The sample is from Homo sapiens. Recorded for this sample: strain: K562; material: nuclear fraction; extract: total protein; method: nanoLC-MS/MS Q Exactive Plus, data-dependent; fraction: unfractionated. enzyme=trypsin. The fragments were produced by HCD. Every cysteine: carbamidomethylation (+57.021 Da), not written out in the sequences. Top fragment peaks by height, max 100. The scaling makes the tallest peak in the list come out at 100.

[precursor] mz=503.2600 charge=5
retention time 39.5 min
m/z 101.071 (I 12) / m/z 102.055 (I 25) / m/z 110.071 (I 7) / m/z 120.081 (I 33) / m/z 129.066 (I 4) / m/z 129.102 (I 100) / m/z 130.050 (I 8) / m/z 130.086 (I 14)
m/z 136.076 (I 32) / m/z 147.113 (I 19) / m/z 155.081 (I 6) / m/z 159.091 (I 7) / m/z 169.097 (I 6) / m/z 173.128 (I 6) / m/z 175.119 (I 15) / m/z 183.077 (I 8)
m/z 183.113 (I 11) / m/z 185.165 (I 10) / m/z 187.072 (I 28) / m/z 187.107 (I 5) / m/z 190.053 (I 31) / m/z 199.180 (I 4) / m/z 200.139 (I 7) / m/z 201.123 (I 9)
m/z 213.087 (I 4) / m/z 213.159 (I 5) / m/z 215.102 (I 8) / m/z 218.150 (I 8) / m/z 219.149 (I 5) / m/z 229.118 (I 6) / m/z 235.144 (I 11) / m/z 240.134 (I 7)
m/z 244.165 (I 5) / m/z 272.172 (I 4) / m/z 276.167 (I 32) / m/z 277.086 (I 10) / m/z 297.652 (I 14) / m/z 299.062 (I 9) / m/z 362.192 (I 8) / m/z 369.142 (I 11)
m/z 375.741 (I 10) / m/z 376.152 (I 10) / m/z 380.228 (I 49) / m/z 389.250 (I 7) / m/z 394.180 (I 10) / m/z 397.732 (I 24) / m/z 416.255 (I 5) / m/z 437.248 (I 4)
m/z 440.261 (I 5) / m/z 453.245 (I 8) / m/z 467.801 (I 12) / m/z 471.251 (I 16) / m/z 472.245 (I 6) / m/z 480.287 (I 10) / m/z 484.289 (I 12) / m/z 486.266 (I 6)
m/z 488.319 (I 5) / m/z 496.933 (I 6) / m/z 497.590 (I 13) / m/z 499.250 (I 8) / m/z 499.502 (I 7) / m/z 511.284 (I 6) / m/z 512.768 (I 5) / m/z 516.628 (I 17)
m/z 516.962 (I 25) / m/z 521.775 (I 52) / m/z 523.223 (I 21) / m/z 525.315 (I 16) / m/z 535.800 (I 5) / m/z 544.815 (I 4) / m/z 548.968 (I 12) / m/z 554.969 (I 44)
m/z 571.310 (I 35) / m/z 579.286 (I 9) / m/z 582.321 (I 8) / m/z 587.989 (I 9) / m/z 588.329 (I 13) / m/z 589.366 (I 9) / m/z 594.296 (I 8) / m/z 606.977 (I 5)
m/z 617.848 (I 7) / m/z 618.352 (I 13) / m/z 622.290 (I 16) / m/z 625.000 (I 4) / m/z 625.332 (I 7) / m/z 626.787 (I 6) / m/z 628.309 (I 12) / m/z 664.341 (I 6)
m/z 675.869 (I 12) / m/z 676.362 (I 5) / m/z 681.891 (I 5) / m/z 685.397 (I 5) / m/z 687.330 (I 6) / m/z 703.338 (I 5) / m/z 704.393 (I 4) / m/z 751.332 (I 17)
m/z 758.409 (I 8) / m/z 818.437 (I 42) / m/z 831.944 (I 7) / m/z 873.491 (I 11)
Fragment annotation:
147.113	y1 +K
218.150	y2 +A
416.255	y8++
480.287	y10++ +GA
617.848	y12++ +FQ
681.891	y13++ +K
516.628	y15+++ +GQ
831.944	y16++ +D
554.969	y16+++
587.989	y17+++ +V
394.180	b3 +FVM(+15.99)
523.223	b4 +E
622.290	b5 +V
751.332	b6 +E
129.102	y1-H2O
130.086	y1-NH3
200.139	y2-H2O
201.123	y2-NH3
535.800	y11-NH3++
687.330	b6-CH4SO
219.149	a2
594.296	a5
376.152	int. VM(+15.99)E
101.071	imm Q
102.055	imm E
120.081	imm F
516.962	y15+++ iso1
588.329	y17+++ iso1
Potential peptides:
1. FVM(+15.99)EVEVDGQKFQGAGSNKKVAK (prob. 0.90)
Modified residues: oxidation on M3
Molecular formula: C110H178N30O35S
Calculated monoisotopic mass: 2511.2792 Da
Matched intensity: 36%
Cleavages seen: 12 of 22
Protein: Interleukin enhancer-binding factor 3 (ILF3, Q12906)
Location: 555-577
Species: Homo sapiens
Observed mass: 2511.264 Da